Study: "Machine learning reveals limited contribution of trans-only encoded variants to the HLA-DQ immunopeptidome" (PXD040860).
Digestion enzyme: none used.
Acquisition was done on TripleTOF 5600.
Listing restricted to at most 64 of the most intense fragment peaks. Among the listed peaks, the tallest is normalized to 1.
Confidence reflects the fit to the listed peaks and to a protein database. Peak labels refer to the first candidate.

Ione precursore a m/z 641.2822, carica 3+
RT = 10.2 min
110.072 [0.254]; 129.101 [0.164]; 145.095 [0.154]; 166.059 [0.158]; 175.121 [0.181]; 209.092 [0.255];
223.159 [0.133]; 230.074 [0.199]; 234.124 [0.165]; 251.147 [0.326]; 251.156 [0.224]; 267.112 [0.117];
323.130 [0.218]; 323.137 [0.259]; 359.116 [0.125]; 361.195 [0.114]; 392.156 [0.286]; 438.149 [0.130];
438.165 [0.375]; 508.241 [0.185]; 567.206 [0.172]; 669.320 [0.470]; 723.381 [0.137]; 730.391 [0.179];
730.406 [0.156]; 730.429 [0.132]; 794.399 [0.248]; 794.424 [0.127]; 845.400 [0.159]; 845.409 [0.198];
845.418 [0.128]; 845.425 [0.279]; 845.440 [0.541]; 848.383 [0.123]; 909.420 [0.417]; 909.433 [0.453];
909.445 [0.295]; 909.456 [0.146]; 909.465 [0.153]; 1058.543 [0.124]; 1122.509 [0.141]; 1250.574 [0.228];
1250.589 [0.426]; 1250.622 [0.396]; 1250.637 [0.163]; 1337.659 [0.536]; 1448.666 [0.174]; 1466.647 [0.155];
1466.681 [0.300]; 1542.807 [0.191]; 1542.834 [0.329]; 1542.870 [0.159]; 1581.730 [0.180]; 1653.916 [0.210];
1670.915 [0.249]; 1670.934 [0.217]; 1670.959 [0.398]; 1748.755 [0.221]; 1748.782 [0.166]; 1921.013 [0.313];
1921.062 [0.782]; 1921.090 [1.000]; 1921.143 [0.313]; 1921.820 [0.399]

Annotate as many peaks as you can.
| m/z | ion |
|---|---|
| 175.121 | y1 |
| 361.195 | y2 |
| 508.241 | y3 |
| 794.399 | y6 |
| 909.420 | y7 |
| 1250.589 | y11 |
| 669.320 | y12^2+ |
| 1466.681 | y13 |
| 848.383 | y15^2+ |
| 730.406 | y6-CH4SO |
| 845.425 | y7-CH4SO |
| 1058.543 | y9-CH4SO |
| 1448.666 | y13-H2O |
| 209.092 | b2-H2O |
| 323.137 | b3-H2O |
| 438.165 | b4-H2O |
| 567.206 | b5-H2O |

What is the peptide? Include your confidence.
EPNDESGANVDASKM[Oxidation]WR - 0.99

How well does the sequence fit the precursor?
Error in ppm: -1.3 (calculated m/z 641.2830).